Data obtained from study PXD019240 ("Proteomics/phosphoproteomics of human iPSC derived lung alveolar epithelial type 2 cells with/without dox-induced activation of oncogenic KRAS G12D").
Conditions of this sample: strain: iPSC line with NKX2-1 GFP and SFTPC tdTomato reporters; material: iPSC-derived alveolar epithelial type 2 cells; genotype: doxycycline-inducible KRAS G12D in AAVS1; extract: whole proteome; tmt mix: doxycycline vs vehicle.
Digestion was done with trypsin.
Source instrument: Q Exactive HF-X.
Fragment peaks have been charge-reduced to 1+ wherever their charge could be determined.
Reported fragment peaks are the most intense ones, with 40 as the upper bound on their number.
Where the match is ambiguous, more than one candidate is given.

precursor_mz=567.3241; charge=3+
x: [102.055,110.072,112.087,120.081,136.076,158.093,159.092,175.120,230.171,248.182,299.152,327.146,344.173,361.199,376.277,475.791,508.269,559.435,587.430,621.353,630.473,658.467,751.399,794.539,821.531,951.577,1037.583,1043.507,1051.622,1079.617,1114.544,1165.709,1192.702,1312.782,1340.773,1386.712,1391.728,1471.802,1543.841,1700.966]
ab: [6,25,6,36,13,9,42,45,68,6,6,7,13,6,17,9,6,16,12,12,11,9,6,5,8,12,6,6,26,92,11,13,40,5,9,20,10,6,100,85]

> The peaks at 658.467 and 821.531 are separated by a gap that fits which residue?
Difference 163.064, in line with tyrosine (Y) (residue mass 163.063).

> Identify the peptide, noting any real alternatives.
[TMT6plex]-K[TMT6plex]AYEELFWR - 99%

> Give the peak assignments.
1079.617	b5
230.171	tag ion
175.120	y1
159.092	imm(W)
1192.702	b6
120.081	imm(F)
1051.622	a5
559.435	a1
344.173	y2-NH3
136.076	imm(Y)
621.353	y4
587.430	b1
630.473	a2
158.093	y1-NH3
475.791	b4²⁺
658.467	b2
821.531	b3
361.199	y2
112.087	imm(R-NH3)
508.269	y3
102.055	imm(E)

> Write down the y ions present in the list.
y1, y2, y3 and y4.

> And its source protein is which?
Inactive ubiquitin thioesterase OTULINL (OTULINL, Q9NUU6), residues 116 to 124.

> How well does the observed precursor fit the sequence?
The deviation from the calculated m/z of 567.3239 is +0.3 ppm.

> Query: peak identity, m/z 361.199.
The ion observed at m/z 361.199 is y2. It represents the last 2 residues (WR), charge 1+.